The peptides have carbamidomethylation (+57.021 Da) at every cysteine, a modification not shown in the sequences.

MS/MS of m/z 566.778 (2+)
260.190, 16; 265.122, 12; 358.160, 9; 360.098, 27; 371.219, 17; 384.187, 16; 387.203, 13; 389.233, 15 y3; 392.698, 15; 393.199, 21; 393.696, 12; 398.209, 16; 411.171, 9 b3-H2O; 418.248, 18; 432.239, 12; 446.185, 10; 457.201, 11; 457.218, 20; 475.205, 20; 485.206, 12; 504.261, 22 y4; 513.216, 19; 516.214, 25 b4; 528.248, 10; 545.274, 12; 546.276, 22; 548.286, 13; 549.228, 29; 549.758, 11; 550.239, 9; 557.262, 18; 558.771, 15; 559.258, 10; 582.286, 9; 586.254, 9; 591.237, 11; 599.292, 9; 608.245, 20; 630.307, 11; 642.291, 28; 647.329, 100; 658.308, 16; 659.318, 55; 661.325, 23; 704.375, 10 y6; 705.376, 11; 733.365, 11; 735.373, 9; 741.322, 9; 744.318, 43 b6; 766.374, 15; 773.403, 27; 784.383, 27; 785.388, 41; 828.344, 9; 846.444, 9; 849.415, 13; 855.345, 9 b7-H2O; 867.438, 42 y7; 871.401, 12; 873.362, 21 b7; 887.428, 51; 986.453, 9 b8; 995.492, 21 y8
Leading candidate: HQYSIDELK
How sure: near certain
PTMs: none | Monoisotopic mass: 1131.5560 Da | Intensity explained: 19% | Stretches of unproven order: none

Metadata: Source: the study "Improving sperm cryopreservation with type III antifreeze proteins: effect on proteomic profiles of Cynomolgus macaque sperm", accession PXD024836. Conditions of this sample: organism: Macaca fascicularis; material: sperm. Proteins were proteolysed with trypsin. The experiment used timsTOF Pro as its mass spectrometer.